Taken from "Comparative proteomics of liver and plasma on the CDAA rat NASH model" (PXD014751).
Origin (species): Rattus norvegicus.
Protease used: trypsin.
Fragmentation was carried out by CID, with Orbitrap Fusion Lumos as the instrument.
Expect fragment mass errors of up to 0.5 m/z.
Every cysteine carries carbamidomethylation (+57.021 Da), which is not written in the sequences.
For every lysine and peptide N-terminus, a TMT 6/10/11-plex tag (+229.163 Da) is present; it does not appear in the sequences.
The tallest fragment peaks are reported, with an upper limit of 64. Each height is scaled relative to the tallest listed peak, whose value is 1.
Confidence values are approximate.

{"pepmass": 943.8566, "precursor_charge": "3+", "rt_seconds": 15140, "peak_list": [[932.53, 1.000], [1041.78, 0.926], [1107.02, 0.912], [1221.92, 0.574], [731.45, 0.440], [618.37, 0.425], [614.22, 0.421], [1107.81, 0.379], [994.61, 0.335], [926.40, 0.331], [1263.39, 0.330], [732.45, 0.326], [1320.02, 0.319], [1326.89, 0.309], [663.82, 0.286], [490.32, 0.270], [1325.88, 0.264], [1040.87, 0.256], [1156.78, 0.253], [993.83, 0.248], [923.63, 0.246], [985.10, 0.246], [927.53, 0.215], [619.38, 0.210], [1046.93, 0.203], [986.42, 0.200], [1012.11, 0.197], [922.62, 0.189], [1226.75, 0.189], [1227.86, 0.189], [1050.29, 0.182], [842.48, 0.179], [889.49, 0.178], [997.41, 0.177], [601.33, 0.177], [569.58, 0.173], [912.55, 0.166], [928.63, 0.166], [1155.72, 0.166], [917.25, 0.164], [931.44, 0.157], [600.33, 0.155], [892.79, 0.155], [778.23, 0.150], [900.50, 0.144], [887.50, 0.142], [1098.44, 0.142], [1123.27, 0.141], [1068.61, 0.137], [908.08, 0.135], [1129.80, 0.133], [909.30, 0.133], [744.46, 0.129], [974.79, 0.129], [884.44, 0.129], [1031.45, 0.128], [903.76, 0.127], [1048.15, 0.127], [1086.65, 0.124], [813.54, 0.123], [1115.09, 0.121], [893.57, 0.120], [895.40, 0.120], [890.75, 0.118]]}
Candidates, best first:
- ILVLDEATAAVDLETDSLIQTTIR (prob. 90%)
PTMs: only the fixed ones | Formula: C121[13C]4H214N29[15N]O43 | Precursor error: -3.7 ppm | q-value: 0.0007 | Observed mass: 2828.548 Da | Stretches of unproven order: I1-E6, A7-A9, D12-T15, T21-R24
Assigned peaks: y4 (490.32), y5 (618.37), y6 (731.45), y8 (931.44), b6 (912.55), b9 (1155.72), b10 (1226.75), b11 (1325.88), b15++ (892.79), b17++ (993.83), b18++ (1050.29), b19++ (1107.02), y5-H2O (600.33), y5-NH3 (601.33), y5 isotope (619.38)